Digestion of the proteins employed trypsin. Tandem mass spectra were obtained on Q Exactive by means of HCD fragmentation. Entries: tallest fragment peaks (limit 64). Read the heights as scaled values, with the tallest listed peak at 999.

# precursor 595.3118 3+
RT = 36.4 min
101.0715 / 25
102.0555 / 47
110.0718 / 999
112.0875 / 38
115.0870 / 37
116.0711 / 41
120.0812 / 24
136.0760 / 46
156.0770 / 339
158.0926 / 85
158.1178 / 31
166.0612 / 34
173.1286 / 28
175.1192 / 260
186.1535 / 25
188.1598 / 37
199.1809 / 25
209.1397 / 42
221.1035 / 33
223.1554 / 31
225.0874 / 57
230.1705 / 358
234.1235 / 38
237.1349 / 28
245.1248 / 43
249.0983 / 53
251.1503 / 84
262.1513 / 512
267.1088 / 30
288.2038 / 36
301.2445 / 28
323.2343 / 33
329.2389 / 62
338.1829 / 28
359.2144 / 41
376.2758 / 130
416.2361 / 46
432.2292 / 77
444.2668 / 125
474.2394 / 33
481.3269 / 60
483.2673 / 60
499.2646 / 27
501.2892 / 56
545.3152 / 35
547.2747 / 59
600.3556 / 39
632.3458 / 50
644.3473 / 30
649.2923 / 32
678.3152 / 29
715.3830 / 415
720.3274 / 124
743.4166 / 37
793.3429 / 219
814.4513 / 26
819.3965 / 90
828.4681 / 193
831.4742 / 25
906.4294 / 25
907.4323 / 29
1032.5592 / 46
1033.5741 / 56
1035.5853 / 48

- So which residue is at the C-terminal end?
  It is arginine (R).

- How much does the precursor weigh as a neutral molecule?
  With 1.00728 as the proton mass, (m/z − 1.00728) × 3 = 1782.914 Da.

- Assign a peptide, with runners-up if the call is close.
  [TMT6plex]-VDGVDLHVANTGDSR
Chance of being right: 99%

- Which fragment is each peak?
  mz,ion
110.0718,immonium H
112.0875,immonium R-NH3
158.0926,y1-NH3+
175.1192,y1+
209.1397,HV-CO internal
223.1554,LH-CO internal
230.1705,whole tag
237.1349,HV internal
245.1248,y2-NH3+
251.1503,LH internal
262.1513,y2+
301.2445,a1+
329.2389,b1+
444.2668,b2+
483.2673,b7++
501.2892,b3+
600.3556,b4+
649.2923,y6+
715.3830,b5+
720.3274,y7+
819.3965,y8+
828.4681,b6+

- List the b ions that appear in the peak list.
  b1, b2, b3, b4, b5, b6 and b7.